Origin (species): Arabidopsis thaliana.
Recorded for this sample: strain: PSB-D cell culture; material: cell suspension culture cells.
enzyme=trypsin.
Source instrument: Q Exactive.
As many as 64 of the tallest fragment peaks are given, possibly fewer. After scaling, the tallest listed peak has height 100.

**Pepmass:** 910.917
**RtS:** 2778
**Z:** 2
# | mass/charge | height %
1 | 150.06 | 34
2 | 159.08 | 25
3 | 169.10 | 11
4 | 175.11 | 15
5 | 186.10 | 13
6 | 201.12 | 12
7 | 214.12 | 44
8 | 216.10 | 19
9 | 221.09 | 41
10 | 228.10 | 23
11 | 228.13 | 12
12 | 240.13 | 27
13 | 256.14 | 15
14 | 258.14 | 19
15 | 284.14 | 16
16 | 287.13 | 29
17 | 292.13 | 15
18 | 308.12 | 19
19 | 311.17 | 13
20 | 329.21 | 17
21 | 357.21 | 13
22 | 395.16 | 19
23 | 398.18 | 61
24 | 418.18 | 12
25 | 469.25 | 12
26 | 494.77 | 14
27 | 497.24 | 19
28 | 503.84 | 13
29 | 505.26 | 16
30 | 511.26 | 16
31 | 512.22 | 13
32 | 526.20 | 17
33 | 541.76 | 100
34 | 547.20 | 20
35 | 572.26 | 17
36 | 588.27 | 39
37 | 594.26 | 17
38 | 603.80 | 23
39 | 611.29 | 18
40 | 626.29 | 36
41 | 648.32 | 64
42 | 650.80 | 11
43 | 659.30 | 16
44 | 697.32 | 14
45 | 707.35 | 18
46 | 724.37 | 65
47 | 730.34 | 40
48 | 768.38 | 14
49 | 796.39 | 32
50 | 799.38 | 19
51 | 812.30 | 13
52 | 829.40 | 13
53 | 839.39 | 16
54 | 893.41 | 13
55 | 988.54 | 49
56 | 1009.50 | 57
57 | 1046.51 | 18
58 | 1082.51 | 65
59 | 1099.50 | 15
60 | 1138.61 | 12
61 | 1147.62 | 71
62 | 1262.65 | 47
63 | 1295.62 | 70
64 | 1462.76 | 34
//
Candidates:
1. VNPWNIDAVTNAMSSAM	secure, 99%
Modifications: none
Elemental formula: C77H121N21O26S2
Monoisotopic mass: 1819.8233 Da
Matched intensity: 39%
Bonds covered: 12 of 16
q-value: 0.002
Termini: one end was not made by the enzyme
Order not fixed by the main ion series: V1-N2, A8-V9, T10-A12
What each peak is: 1295.62 (b12) | 724.37 (b6) | 398.18 (int(NPW)) | 1009.50 (b9) | 214.12 (b2) | 221.09 (y2) | 626.29 (int(PWNID)) | 150.06 (y1) | 287.13 (int(TNA)) | 497.24 (b4) | 308.12 (y3) | 395.16 (y4) | 611.29 (b5) | 707.35 (b6-NH3) | 594.26 (b5-NH3) | 526.20 (y5) | 511.26 (int(PWNI)) | 839.39 (b7) | 697.32 (int(PWNIDA)) | 893.41 (b8-NH3) | 512.22 (int(NPWN)) | 311.17 (b3) | 469.25 (a4)